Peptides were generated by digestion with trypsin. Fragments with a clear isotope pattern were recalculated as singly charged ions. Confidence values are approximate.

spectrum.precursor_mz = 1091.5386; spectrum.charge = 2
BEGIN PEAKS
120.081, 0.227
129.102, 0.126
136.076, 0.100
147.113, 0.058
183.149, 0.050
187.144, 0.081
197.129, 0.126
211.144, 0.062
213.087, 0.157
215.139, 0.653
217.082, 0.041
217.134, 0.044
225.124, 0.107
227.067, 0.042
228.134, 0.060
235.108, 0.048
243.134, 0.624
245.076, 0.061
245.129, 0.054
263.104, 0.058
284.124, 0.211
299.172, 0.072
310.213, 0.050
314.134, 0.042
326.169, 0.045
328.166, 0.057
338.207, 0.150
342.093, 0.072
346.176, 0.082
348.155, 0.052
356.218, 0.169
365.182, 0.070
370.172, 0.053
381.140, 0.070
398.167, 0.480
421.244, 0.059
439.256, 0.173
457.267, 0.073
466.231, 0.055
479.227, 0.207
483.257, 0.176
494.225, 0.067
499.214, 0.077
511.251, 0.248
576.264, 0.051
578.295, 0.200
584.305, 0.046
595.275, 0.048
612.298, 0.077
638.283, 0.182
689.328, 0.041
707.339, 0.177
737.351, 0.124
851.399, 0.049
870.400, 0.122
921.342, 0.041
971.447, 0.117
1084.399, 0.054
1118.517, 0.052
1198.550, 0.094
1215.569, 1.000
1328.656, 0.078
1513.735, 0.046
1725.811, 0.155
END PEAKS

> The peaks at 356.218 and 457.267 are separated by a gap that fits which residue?
A difference of 101.049 is observed; it matches threonine (T), residue mass 101.048.

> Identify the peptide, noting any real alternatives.
ELLTPDANIPFTYEVNW[Dioxidation]K
Conf.: 90%

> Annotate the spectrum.
Imm-F 120.081 | y1-H2O 129.102 | Imm-Y 136.076 | y1 147.113 | int(IP-CO) 183.149 | int(IP) 211.144 | int(PD) 213.087 | a2 215.139 | int(PF-CO) 217.134 | b2-H2O 225.124 | int(NI) 228.134 | b2 243.134 | int(PF) 245.129 | int(PDA) 284.124 | int(ANI) 299.172 | int(TPD) 314.134 | int(PFT-H2O) 328.166 | b3-H2O 338.207 | int(PFT) 346.176 | y2-NH3 348.155 | b3 356.218 | y2 365.182 | int(PDAN) 398.167 | b4-H2O 439.256 | b4 457.267 | y3 479.227 | int(PDANI) 511.251 | y4 578.295 | int(PFTYE) 638.283 | y5-H2O 689.328 | y5 707.339 | int(PFTYEV) 737.351 | y6 870.400 | y7 971.447 | y8 1118.517 | y9-NH3 1198.550 | y9 1215.569 | y10 1328.656 | y12 1513.735 | y14 1725.811

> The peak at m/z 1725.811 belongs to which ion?
The peak at m/z 1725.811 is assigned to y14, which represents the last 14 residues (PDANIPFTYEVNWK), charge 1+.